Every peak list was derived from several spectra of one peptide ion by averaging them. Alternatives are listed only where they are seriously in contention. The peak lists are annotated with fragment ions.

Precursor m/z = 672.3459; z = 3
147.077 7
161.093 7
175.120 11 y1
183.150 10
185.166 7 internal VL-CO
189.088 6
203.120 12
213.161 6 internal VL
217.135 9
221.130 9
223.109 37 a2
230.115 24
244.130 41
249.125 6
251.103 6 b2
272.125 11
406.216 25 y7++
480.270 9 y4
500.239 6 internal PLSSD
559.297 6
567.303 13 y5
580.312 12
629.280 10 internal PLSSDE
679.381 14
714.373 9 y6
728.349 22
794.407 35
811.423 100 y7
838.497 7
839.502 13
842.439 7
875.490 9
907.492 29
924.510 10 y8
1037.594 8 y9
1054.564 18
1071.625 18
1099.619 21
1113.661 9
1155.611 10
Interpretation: SYPLSSDEVLIPFSPHAR
Estimated confidence: 90%
PTMs: none
Molecular formula: C92H139N23O28
Monoisotopic mass: 2014.0160 Da
Backbone bonds with an ion: 8 of 17
Stretches of unproven order: S1-Y2, P3-V9, P15-A17

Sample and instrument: Organism(s): Escherichia coli. The fragments were produced by HCD.